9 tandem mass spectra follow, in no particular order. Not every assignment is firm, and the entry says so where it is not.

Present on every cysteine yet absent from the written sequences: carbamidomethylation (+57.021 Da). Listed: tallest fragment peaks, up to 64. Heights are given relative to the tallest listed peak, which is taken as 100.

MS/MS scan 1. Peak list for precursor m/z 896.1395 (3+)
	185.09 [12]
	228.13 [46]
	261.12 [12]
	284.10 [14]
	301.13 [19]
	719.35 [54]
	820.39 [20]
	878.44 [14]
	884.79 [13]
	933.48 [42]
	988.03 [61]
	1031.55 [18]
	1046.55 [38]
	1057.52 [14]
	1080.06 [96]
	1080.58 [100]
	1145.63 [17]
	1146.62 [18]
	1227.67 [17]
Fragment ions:
719.35,y7
820.39,y8 +T
933.48,y9 +L
1046.55,y10 +I
1145.63,y11 +V
988.03,y19++
1031.55,y20++ +S
228.13,b2 +LN
185.09,internal PS
301.13,internal NW
Possible identities:
- LNWNPSPSPVTGYKVILTPMTAGSR - fairly high

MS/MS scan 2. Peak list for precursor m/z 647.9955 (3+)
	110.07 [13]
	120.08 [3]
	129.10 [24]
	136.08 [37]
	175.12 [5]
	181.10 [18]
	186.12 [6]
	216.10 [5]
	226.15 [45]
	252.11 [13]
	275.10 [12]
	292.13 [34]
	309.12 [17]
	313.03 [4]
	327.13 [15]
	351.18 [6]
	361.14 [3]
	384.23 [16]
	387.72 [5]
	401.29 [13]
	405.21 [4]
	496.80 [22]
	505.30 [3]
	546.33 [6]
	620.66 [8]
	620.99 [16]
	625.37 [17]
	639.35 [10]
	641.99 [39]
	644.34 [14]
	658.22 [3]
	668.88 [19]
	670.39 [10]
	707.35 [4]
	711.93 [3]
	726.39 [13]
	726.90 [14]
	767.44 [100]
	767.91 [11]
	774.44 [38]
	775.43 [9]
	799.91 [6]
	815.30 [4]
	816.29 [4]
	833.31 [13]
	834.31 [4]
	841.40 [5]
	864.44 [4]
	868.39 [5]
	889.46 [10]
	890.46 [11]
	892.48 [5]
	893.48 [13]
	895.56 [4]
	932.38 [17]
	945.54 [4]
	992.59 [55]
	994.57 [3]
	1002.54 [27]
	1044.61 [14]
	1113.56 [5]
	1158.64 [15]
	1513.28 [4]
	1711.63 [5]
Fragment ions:
175.12,y1 +R
401.29,y3 +LL
670.39,y6 +GPD
767.44,y7 +P
384.23,y7++
992.59,y9 +PK
496.80,y9++
546.33,y10++ +V
625.37,y12++ +SA
668.88,y13++ +S
726.39,y14++ +D
799.91,y15++ +M(+15.99)
216.10,b2 +QS
767.91,y15-CH4SO++
327.13,b3-NH3
833.31,b8-H2O
932.38,b9-H2O
641.99,precursor-H2O+++
226.15,internal PK
361.14,internal DSSA
726.90,y14++ isotope
Possible identities:
- QSQM(+15.99)DSSAVPKPGPDLLR - high

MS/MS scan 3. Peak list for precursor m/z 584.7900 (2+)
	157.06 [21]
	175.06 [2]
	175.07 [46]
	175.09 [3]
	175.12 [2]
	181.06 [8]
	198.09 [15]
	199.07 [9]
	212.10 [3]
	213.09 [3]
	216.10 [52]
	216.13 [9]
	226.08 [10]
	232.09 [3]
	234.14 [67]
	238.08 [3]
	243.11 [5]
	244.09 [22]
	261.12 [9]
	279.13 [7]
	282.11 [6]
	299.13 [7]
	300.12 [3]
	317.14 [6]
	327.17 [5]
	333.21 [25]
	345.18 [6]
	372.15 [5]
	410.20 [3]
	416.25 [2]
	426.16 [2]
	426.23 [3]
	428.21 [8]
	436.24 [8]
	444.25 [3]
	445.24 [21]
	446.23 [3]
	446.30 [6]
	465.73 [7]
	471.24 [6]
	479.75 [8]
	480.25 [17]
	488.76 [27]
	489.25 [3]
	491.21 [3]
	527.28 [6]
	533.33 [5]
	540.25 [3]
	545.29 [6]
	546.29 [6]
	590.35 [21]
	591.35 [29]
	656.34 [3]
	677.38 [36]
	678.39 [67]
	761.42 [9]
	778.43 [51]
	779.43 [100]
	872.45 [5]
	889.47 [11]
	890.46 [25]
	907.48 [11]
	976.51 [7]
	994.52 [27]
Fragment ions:
234.14,y2 +SK
333.21,y3 +V
446.30,y4 +L
533.33,y5 +S
590.35,y6 +G
677.38,y7 +S
778.43,y8 +T
907.48,y9 +Q(+0.98)
175.07,b2 +SS
216.13,y2-H2O
889.47,y9-H2O
157.06,b2-H2O
244.09,b3-H2O
232.09,internal SGS
345.18,internal SGSL
Possible identities:
- SSSQ(+0.98)TSGSLVSK - fairly high
- SSSQTSGSLVSK as its M+1 isotope - very low
Either deamidation, or the instrument picked a heavier isotope.

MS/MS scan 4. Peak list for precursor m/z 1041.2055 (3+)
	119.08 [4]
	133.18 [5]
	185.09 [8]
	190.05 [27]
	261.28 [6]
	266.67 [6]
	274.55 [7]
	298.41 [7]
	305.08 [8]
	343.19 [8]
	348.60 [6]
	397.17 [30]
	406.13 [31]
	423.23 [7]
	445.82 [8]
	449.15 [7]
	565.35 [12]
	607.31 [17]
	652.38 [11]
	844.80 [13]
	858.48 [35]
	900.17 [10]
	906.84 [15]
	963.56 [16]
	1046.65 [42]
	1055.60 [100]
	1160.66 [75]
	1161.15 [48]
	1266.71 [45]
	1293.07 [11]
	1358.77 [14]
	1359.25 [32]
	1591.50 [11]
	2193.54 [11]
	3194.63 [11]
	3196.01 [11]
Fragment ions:
565.35,y5
652.38,y6 +S
1046.65,y10
858.48,y16++
963.56,y18++ +PL
1055.60,y20++ +PS
1160.66,y22++ +PL
1266.71,y24++ +PD
190.05,b1 +(+42.01)-M(+15.99)
305.08,b2 +D
406.13,b3 +T
185.09,internal PS
397.17,internal PSPD
423.23,internal PDPL
607.31,internal PSPDPL
Possible identities:
- (+42.01)-M(+15.99)DTPSPDPLPSPLPGEEEKPLALSPPVPR - fairly high

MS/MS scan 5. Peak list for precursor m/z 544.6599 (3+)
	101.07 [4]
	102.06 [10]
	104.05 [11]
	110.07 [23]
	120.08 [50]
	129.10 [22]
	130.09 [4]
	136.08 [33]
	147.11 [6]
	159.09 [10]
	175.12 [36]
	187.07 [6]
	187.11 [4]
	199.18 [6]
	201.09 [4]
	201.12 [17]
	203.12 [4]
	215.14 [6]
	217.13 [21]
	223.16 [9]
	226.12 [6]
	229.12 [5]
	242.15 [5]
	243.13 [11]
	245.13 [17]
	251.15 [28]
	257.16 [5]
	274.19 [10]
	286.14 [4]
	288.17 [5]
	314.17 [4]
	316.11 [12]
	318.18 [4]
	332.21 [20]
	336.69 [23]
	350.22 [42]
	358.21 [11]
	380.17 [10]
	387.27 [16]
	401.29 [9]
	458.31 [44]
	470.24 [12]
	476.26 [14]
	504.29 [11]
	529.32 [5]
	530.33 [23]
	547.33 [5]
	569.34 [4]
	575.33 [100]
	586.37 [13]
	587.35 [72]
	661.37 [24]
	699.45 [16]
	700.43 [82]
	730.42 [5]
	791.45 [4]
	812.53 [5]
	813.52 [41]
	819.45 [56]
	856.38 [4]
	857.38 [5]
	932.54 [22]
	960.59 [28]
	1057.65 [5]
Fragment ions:
175.12,y1 +R
274.19,y2 +V
387.27,y3 +L
458.31,y4 +A
587.35,y5 +Q(+0.98)
700.43,y6 +L
813.52,y7 +L
960.59,y8 +F
1057.65,y9 +P
529.32,y9++
251.15,b2 +HL
350.22,b3 +V
504.29,b5 +PG
575.33,b6 +A
288.17,b6++
336.69,b7++ +P
819.45,b8 +F
932.54,b9 +L
257.16,y2-NH3
332.21,b3-H2O
223.16,a2
547.33,a6
791.45,a8
201.09,internal Q(+0.98)A
215.14,internal LQ(+0.98)-CO
217.13,internal PF-CO
226.12,internal PGA
243.13,internal LQ(+0.98)
245.13,internal PF
314.17,internal LQ(+0.98)A
358.21,internal PFL
470.24,internal PGAPF
110.07,imm. H
120.08,imm. F
Possible identities:
- HLVPGAPFLLQ(+0.98)ALVR - high

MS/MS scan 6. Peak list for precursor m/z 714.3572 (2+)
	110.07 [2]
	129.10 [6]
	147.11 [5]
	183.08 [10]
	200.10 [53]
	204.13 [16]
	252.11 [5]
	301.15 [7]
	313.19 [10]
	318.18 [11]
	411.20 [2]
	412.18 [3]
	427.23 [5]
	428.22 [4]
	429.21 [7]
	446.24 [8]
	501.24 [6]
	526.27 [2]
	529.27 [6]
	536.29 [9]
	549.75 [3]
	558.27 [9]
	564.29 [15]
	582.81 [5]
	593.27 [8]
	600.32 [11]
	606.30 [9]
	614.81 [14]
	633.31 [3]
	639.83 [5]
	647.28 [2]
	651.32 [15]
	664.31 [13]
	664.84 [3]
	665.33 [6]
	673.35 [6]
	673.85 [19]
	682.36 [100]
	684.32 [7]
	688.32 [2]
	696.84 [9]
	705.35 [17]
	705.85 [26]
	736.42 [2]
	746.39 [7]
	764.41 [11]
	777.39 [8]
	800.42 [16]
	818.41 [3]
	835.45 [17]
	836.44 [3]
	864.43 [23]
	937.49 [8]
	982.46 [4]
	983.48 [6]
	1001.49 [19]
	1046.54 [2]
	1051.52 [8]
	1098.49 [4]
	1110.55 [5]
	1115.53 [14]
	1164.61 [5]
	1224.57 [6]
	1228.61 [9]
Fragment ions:
147.11,y1 +K
204.13,y2 +G
318.18,y3 +N
446.24,y4 +Q
593.27,y5 +M(+15.99)
664.31,y6 +A
777.39,y7 +I
864.43,y8 +S
1001.49,y9 +H
501.24,y9++
1115.53,y10 +N
558.27,y10++
1228.61,y11 +I
614.81,y11++
200.10,b2 +AQ
313.19,b3 +I
427.23,b4 +N
564.29,b5 +H
651.32,b6 +S
764.41,b7 +I
835.45,b8 +A
1110.55,b10 +M(+15.99)Q
1224.57,b11 +N
129.10,y1-H2O
301.15,y3-NH3
429.21,y4-NH3
529.27,y5-CH4SO
647.28,y6-NH3
800.42,y8-CH4SO
937.49,y9-CH4SO
983.48,y9-H2O
1051.52,y10-CH4SO
1098.49,y10-NH3
526.27,y10-CH4SO++
549.75,y10-NH3++
1164.61,y11-CH4SO
582.81,y11-CH4SO++
606.30,y11-NH3++
183.08,b2-NH3
633.31,b6-H2O
746.39,b7-H2O
818.41,b8-NH3
1046.54,b10-CH4SO
536.29,a5
682.36,precursor-CH4SO++
705.35,precursor-H2O++
705.85,precursor-NH3++
252.11,internal NH
110.07,imm. H
Possible identities:
- AQINHSIAM(+15.99)QNGK - high

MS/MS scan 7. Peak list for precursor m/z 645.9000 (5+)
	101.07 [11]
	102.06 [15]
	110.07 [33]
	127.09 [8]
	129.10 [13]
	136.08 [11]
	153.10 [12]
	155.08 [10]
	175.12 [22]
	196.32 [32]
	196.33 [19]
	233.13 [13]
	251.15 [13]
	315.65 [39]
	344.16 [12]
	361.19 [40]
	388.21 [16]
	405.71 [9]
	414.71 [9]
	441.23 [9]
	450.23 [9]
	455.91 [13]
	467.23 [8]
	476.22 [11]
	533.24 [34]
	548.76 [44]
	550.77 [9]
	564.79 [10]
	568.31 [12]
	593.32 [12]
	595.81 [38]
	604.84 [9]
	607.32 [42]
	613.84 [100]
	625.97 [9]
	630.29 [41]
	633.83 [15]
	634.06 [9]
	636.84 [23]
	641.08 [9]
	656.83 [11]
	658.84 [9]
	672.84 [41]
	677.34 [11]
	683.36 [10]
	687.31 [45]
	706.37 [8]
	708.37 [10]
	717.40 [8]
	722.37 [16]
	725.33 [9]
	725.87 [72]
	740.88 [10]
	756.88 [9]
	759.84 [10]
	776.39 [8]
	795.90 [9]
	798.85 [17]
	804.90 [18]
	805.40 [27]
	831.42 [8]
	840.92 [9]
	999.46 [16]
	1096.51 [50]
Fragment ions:
175.12,y1 +R
361.19,y3 +GE
476.22,y4 +D
533.24,y5 +G
630.29,y6 +P
315.65,y6++
687.31,y7 +G
344.16,y7++
999.46,y10 +PSQ
1096.51,y11 +P
548.76,y11++
725.33,y14++ +ESH
798.85,y15++ +M(+15.99)
467.23,internal PPSQG
101.07,imm. Q
102.06,imm. E
110.07,imm. H
Possible identities:
- MRPGTGAERGGLMVSEM(+15.99)ESHPPSQGPGDGER - low
- MRPGTGAERGGLM(+15.99)VSEMESHPPSQGPGDGER - very low
- M(+15.99)RPGTGAERGGLMVSEMESHPPSQGPGDGER - very low
These differ only in where the modification sits.

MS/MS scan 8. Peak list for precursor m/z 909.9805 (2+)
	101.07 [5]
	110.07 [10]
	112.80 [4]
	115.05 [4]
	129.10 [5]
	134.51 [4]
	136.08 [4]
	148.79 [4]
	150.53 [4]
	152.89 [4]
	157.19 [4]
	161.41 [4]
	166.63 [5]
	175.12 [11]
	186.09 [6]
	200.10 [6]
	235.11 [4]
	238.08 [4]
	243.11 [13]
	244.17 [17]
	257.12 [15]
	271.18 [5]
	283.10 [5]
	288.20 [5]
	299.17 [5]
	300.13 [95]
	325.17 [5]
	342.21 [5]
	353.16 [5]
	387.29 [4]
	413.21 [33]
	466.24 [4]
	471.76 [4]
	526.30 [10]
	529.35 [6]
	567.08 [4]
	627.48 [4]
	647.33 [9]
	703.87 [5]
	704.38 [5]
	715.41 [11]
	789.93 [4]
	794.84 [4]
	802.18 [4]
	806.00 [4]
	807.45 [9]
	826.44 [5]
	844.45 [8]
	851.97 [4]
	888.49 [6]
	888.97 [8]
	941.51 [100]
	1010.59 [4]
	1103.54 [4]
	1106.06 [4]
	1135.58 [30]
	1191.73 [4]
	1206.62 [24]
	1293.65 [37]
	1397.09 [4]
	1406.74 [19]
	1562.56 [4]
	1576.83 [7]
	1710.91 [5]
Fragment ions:
175.12,y1 +R
288.20,y2 +I
529.35,y4 +QI
715.41,y6 +GE
844.45,y7 +E
941.51,y8 +P
1135.58,y10 +GH
1206.62,y11 +A
1293.65,y12 +S
647.33,y12++
1406.74,y13 +L
703.87,y13++
115.05,b1 +(+43.01)-A
243.11,b2 +Q
300.13,b3 +G
413.21,b4 +L
526.30,b5 +L
271.18,y2-NH3
826.44,y7-H2O
283.10,b3-NH3
186.09,internal QG
299.17,internal QGL
353.16,internal SAGH
101.07,imm. Q
110.07,imm. H
704.38,y13++ isotope
Possible identities:
- (+43.01)-AQGLLSAGHPEGEQIIR - high

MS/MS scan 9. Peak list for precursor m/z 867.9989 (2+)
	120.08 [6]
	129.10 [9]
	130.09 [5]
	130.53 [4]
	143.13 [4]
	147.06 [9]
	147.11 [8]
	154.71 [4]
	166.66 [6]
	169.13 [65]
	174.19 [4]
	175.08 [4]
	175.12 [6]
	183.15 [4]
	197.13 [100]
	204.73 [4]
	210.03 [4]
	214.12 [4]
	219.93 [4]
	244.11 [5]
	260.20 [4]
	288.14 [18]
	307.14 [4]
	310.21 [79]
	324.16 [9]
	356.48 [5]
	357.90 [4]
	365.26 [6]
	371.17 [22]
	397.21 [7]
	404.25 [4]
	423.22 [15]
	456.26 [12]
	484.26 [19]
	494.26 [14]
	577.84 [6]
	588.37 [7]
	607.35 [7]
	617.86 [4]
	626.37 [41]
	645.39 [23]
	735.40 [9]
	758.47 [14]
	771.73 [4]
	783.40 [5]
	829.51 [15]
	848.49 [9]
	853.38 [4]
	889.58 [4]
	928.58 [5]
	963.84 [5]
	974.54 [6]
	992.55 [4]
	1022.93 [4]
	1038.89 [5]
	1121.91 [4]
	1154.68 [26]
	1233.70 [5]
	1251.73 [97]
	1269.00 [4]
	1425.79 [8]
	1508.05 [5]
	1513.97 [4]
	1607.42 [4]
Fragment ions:
147.11,y1 +K
260.20,y2 +I
404.25,y4 +GS
588.37,y6 +AL
645.39,y7 +G
758.47,y8 +I
829.51,y9 +A
928.58,y10 +V
1154.68,y12 +PE
577.84,y12++
1251.73,y13 +P
626.37,y13++
484.26,b4
129.10,y1-H2O
130.09,y1-NH3
617.86,y13-NH3++
456.26,a4
324.16,internal PPE
397.21,internal PEVA
423.22,internal PPEV
494.26,internal PPEVA
607.35,internal PPEVAI
Possible identities:
- (+43.01)-PVIMPPEVAIGALGSIK - fairly high

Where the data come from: Organism: Homo sapiens. Proteolysis: trypsin. Fragmentation = HCD.